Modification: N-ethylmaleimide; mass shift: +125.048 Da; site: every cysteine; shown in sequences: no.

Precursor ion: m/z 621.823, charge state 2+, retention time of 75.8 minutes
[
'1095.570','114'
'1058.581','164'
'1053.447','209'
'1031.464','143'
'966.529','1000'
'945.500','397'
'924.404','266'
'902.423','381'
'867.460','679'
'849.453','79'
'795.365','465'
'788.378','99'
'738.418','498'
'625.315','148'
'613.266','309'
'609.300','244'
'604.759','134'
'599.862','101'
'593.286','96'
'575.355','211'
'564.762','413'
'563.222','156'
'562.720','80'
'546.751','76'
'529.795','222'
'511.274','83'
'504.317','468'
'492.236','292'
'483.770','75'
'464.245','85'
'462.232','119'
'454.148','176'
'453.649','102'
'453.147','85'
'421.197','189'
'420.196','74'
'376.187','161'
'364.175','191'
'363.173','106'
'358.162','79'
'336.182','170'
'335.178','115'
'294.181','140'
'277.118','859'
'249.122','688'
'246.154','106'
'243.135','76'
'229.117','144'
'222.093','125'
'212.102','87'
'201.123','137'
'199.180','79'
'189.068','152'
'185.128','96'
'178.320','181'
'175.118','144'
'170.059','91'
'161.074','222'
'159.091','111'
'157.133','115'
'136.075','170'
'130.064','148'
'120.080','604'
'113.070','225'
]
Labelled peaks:
294.181,y2 +FK
504.317,y4 +PL
575.355,y5 +A
738.418,y6 +Y
867.460,y7 +E
966.529,y8 +V
483.770,y8++
1095.570,y9 +E
277.118,b2 +FE
376.187,b3 +V
849.453,y7-H2O
249.122,a2
201.123,int(EV-CO)
229.117,int(EV)
358.162,int(EVE)
120.080,imm. F
136.075,imm. Y
Interpretation: FEVEYAPLFK
Estimated confidence: 99%
Other possibilities: none in contention
Chemical formula: C62H87N11O16; Share of listed intensity explained: 44%; Bond coverage: 7 of 9; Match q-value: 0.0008; Precursor neutral mass: 1241.631 Da; Order not shown by the fragments: P7-L8, F9-K10

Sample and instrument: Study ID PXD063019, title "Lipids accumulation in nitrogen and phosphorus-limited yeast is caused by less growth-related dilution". The study's record names Yarrowia lipolytica and Rhodotorula toruloides. Recorded for this sample: strain: IFO0880; material: cells; method: label-free data-dependent acquisition, Orbitrap Fusion Lumos. Peptides were produced with trypsin as the protease. Fragmentation by HCD.